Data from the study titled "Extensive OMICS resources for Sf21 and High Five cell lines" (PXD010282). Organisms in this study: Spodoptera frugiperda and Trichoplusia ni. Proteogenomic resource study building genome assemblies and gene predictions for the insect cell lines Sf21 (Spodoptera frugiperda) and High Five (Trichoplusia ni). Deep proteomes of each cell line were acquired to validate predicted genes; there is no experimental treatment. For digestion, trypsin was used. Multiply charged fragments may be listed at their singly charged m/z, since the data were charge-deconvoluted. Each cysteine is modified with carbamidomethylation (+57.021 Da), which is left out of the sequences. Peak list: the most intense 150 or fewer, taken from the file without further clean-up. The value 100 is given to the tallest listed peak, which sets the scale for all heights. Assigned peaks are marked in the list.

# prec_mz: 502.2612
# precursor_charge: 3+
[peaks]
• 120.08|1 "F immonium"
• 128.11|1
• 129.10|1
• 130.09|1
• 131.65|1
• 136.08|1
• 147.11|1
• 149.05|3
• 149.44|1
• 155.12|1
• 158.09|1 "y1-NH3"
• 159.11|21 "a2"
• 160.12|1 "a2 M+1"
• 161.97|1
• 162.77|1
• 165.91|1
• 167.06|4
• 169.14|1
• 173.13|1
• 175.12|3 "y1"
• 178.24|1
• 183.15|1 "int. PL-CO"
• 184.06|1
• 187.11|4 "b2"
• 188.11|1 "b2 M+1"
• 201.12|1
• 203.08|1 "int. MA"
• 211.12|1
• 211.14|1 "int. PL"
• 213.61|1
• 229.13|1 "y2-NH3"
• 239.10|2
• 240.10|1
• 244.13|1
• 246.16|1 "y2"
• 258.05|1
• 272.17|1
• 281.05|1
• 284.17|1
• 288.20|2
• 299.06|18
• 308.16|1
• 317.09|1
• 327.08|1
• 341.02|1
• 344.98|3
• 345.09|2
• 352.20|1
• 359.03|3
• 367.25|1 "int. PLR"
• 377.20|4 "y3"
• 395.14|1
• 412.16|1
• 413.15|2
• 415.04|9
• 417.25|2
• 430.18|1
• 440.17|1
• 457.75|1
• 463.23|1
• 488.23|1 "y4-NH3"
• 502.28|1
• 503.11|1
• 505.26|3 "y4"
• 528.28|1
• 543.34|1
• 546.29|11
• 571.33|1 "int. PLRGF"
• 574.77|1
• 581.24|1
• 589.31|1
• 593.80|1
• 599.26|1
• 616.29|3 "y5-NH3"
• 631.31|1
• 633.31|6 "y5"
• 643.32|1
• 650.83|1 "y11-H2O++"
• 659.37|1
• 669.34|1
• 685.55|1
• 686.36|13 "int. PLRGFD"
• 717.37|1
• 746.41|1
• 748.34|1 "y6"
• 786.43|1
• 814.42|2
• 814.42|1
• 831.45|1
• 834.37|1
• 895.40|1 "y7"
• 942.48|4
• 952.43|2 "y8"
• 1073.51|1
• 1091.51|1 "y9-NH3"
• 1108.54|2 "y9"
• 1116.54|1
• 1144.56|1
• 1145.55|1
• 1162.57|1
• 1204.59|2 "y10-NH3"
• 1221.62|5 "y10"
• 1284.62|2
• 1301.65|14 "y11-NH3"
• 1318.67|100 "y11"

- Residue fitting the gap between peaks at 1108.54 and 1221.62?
  The gap is 113.08, which matches leucine or isoleucine (L/I), residue mass 113.08.

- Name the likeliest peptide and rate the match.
    SVPLRGFDQQMAR (0.99)

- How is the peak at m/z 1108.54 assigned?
  Assignment for m/z 1108.54: y9, i.e. the last 9 residues (RGFDQQMAR), charge 1+.